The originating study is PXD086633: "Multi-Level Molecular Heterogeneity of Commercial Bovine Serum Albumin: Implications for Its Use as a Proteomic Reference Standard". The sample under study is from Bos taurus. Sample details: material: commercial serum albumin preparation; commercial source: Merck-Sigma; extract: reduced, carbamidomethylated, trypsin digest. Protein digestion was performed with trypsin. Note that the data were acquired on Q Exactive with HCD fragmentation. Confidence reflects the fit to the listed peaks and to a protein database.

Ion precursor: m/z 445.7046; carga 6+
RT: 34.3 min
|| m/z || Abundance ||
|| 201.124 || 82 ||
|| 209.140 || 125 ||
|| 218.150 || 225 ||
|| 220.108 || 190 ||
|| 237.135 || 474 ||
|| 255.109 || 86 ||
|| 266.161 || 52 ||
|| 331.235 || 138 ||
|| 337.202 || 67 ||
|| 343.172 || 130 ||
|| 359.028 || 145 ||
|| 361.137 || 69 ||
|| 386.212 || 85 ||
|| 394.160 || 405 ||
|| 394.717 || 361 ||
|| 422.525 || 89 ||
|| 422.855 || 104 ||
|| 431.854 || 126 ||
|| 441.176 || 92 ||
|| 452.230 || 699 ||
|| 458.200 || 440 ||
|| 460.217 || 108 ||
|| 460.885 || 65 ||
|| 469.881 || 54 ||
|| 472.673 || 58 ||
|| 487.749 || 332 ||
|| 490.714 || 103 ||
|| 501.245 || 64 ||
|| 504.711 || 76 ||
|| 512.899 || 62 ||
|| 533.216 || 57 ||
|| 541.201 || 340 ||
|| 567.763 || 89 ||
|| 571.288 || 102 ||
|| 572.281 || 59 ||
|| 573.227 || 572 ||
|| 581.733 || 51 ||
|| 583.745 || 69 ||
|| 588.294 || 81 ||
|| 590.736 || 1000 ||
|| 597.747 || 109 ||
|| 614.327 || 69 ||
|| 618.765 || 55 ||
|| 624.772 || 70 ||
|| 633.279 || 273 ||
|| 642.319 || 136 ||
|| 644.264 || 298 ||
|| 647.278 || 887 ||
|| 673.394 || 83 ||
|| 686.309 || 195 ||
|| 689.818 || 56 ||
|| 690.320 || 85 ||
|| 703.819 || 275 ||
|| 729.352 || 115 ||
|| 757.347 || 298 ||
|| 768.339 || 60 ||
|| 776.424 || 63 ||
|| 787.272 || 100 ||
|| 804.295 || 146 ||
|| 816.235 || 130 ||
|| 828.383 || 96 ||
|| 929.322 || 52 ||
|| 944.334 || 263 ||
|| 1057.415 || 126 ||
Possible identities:
1) VHKEC[Carbamidomethyl]C[Carbamidomethyl]H[Carbamidomethyl]GDLLEC[Carbamidomethyl]ADDRADLAK [0.40]
2) VHK[Carbamidomethyl]EC[Carbamidomethyl]C[Carbamidomethyl]HGDLLEC[Carbamidomethyl]ADDRADLAK [0.15]
3) VHKE[Carbamidomethyl]C[Carbamidomethyl]C[Carbamidomethyl]HGDLLEC[Carbamidomethyl]ADDRADLAK [0.10]
4) VHKEC[Carbamidomethyl]C[Carbamidomethyl]HGD[Carbamidomethyl]LLEC[Carbamidomethyl]ADDRADLAK [0.05]
5) none of these [0.30]
Matched peaks, assuming the first:
| m/z | ion |
|---|---|
| 201.124 | y2-NH3 |
| 209.140 | a2 |
| 218.150 | y2 |
| 237.135 | b2 |
| 266.161 | internal-HK |
| 331.235 | y3 |
| 337.202 | y6 2+ |
| 343.172 | internal-DRA |
| 394.160 | b9 3+ |
| 394.717 | y7 2+ |
| 431.854 | b10 3+ |
| 452.230 | y8 2+ |
| 458.200 | internal-ADDR |
| 487.749 | y9 2+ |
| 504.711 | b7 2+ |
| 533.216 | b8 2+ |
| 567.763 | y10 2+ |
| 581.733 | b9-H2O 2+ |
| 590.736 | b9 2+ |
| 647.278 | b10 2+ |
| 673.394 | y6 |
| 703.819 | b11 2+ |
| 768.339 | b12 2+ |